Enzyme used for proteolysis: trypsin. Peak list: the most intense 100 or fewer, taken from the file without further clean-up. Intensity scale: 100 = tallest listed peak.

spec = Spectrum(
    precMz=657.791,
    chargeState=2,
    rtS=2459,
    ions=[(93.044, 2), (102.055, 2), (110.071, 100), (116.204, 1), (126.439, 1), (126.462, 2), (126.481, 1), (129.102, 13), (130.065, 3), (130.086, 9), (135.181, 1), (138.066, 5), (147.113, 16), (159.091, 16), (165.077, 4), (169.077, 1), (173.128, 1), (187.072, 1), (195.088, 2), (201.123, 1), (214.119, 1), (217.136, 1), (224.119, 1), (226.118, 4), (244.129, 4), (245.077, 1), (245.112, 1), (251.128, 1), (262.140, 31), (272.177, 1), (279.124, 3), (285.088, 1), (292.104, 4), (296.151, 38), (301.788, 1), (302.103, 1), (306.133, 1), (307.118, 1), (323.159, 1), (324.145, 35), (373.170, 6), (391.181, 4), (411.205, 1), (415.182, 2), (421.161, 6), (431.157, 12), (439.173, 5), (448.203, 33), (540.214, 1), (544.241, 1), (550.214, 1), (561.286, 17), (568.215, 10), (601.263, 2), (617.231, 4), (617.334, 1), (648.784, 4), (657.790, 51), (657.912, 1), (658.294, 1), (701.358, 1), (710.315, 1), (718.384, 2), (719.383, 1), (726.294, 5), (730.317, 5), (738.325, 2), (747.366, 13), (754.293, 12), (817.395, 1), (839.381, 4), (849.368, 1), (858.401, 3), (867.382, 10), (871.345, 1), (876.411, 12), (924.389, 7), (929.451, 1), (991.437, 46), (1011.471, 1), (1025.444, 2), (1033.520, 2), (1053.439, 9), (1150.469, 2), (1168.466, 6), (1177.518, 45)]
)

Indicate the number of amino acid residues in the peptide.
10 residues.

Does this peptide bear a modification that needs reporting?
None.

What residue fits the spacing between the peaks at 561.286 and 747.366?
Peak-to-peak difference 186.080; matches tryptophan (W), residue mass 186.079.

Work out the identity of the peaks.
y1+ +K	147.113
y2+ +D	262.140
y3+ +E	391.181
y4+ +G	448.203
y5+ +L	561.286
y6+ +W	747.366
y7+ +E	876.411
y8+ +D	991.437
y9+ +W	1177.518
b2+ +HW	324.145
b3+ +D	439.173
b4+ +E	568.215
b5+ +W	754.293
b6+ +L	867.382
b7+ +G	924.389
b8+ +E	1053.439
b9+ +D	1168.466
y1-H2O+	129.102
y1-NH3+	130.086
y2-H2O+	244.129
y2-NH3+	245.112
y3-H2O+	373.170
y7-H2O+	858.401
b2-H2O+	306.133
b3-H2O+	421.161
b6-H2O+	849.368
b9-H2O+	1150.469
a2+	296.151
a5+	726.294
a6+	839.381
a8+	1025.444
precursor-H2O++	648.784
precursor++	657.790
internal GE	187.072
internal DE	245.077
internal LGED	415.182
internal WDE	431.157
internal DEWL	544.241
internal WDEW	617.231
immonium E	102.055
immonium H	110.071
immonium W	159.091
precursor++ 13C	658.294

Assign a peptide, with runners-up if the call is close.
HWDEWLGEDK - 0.99